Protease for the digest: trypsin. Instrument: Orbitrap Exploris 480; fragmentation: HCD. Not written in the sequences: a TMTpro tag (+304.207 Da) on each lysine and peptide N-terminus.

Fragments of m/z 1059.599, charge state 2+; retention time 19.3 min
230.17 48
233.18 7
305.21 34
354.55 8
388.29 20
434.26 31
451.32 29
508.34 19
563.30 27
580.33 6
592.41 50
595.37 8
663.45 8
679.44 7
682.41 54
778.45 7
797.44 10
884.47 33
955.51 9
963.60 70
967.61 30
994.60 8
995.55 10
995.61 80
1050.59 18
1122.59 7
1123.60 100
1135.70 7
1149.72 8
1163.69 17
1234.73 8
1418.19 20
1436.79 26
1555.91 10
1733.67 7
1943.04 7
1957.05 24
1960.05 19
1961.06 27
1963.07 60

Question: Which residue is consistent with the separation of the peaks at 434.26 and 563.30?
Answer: The gap amounts to 129.04; the matching residue is glutamate (E) at residue mass 129.04.

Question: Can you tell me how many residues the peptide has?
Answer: Its length is 12 residues.

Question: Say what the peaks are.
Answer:
| m/z | ion |
|---|---|
| 451.32 | y1 |
| 508.34 | y2 |
| 595.37 | y3 |
| 682.41 | y4 |
| 797.44 | y5 |
| 884.47 | y6 |
| 955.51 | y7 |
| 1123.60 | y9 |
| 1555.91 | y10 |
| 778.45 | y10++ |
| 434.26 | b1 |
| 563.30 | b2 |
| 995.61 | b3 |
| 1163.69 | b5 |
| 1234.73 | b6 |
| 1436.79 | b8 |
| 967.61 | a3 |
| 1135.70 | a5 |
| 1050.59 | p-H2O++ |
| 305.21 | tag ion |

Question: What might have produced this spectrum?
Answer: {"EEKPAASDSSGK": "99%"}

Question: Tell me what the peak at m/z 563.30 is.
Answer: The peak at m/z 563.30 is b2: the first 2 residues (EE), charge 1+.